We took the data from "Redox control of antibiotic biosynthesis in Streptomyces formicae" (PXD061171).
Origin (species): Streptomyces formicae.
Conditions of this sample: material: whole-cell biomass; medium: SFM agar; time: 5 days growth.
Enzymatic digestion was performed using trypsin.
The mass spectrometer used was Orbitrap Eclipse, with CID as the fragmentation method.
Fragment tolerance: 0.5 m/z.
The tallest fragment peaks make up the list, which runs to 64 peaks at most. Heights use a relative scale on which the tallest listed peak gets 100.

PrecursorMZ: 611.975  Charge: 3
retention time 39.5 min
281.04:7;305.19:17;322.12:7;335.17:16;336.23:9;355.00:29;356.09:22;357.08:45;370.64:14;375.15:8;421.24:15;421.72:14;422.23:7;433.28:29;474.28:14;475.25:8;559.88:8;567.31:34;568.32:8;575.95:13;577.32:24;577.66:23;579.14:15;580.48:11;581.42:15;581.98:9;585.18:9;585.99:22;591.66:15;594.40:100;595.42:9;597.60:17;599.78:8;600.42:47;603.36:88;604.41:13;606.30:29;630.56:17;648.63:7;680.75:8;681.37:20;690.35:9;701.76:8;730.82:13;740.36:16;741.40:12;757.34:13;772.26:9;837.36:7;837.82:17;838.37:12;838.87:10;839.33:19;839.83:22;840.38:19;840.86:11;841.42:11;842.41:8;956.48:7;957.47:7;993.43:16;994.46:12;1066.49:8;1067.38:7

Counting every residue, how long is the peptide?
It has 14 residues.

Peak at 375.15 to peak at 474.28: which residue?
The separation is 99.13, consistent with valine (V) at residue mass 99.07.

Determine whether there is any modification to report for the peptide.
Affirmative: a TMTpro tag on the N-terminus and carbamidomethylation on C4.

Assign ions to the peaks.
[(375.15, "y(3) +TVR"), (474.28, "y(4) +V"), (603.36, "y(5) +E"), (740.36, "y(6) +H"), (421.24, "y(7)++ +T"), (956.48, "y(8) +D"), (701.76, "y(12)++"), (433.28, "b(2) +[TMTpro]-GA"), (690.35, "b(4) +PC[Carbamidomethyl]"), (993.43, "b(7) +STD"), (680.75, "b(10)++ +THE"), (730.82, "b(11)++ +V"), (606.30, "precursor-H2O+++"), (604.41, "y(5) 13C"), (994.46, "b(7) 13C")]

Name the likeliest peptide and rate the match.
1) [TMTpro]-GAPC[Carbamidomethyl]STDTHEVTVR: high, 99%

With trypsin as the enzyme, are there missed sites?
Zero missed sites.

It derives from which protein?
Phosphodiester glycosidase domain-containing protein (KY5_0768, A0A291Q2S0), residues 237 to 250.

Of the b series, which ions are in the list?
b2, b4, b7, b10 and b11.